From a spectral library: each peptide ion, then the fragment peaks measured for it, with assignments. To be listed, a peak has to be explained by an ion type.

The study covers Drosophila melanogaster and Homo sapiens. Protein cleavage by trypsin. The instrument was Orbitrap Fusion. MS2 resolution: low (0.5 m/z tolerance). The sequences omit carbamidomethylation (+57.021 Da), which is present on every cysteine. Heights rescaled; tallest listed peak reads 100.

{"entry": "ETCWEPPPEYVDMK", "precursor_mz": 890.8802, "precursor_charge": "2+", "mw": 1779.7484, "mass_to_charge": [159.0, 213.1, 278.2, 373.1, 374.1, 391.1, 393.2, 492.2, 538.3, 549.1, 559.1, 577.1, 655.3, 678.2, 688.2, 706.1, 881.3, 978.3, 1057.4, 1075.4, 1076.4, 1204.4], "I": [8.7, 2.7, 4.5, 24.0, 2.8, 12.1, 3.8, 2.9, 8.6, 3.2, 6.2, 5.9, 6.5, 2.5, 4.3, 4.2, 11.8, 21.3, 4.9, 100.0, 43.0, 3.6], "ann": ["immonium W", "b2-H2O", "y2", "b3-H2O", "b3-H2O isotope", "b3", "y3", "y4", "y9++", "a4", "b4-H2O", "b4", "y5", "a5", "b5-H2O", "b5", "y7", "y8", "y9-H2O", "y9", "y9 isotope", "y10"]}
Probability correct: 99%

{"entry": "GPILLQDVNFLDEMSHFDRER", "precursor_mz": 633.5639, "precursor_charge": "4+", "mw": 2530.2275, "mass_to_charge": [120.1, 127.0, 155.0, 175.1, 240.1, 268.1, 353.2, 381.2, 460.2, 466.3, 473.7, 494.3, 539.3, 603.9, 622.3, 652.3, 661.4, 717.9, 737.3, 791.4, 836.3, 839.5, 848.5, 898.0, 950.4, 955.5, 1019.6], "I": [37.5, 15.1, 22.4, 8.8, 7.5, 17.3, 11.5, 10.4, 10.6, 7.5, 6.7, 9.5, 18.4, 41.4, 5.5, 8.7, 100.0, 66.8, 11.7, 33.0, 6.1, 9.7, 58.1, 12.2, 8.3, 30.1, 12.6], "ann": ["immonium F", "a2", "b2", "y1", "a3", "b3", "a4", "b4", "y3", "a5", "y7++", "b5", "y8++", "y9++", "b6", "y10-H2O++", "y10++", "y11++ or y17+++", "b7", "y12++", "b8", "y13-H2O++", "y13++", "y14++", "b9", "y15++", "y16++"]}
Probability correct: 99%